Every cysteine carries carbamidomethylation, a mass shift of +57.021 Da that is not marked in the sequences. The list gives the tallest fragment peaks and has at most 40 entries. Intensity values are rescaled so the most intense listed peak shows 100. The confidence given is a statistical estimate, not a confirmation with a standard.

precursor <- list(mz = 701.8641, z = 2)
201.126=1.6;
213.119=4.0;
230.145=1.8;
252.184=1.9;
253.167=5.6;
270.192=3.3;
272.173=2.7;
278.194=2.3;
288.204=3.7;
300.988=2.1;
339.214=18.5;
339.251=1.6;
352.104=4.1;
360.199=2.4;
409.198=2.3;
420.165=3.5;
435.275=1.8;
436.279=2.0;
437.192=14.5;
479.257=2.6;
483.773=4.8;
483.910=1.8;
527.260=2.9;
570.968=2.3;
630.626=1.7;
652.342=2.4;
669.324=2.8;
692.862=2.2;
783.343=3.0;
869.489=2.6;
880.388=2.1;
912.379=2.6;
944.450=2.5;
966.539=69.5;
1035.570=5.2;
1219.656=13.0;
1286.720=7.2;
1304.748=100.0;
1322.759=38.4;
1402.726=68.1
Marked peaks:
360.199 y3 +QGR
869.489 y8
966.539 y9 +P
483.773 y9(2+)
270.192 b2 +LR
437.192 b3 +S(ph)
944.450 b8
1035.570 y10-H3PO4
252.184 b2-H2O
253.167 b2-NH3
339.214 b3-H3PO4
420.165 b3-NH3
409.198 a3
692.862 precursor-H2O(2+)
1402.726 precursor
Best candidate: LRS(ph)PPEALVQGR
Confidence: 0.90
Modified residues: phosphorylation on S3
Formula: C57H100N19O20P
Monoisotopic mass: 1401.7130 Da
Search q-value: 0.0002
Source protein: LIM domain and actin-binding protein 1 (LIMA1, Q9UHB6)
Location: 130-141
Protein's organism: Homo sapiens
Observed mass: 1401.714 Da
Stretches of unproven order: L1-R2, P5-L8, Q10-R12

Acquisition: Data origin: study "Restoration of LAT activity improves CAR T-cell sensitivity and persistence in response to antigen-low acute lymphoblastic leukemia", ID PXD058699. The sample under study is from Homo sapiens. Cleaved with trypsin. Recorded on Q Exactive HF-X. Note that fragments of known charge are reported as if singly charged.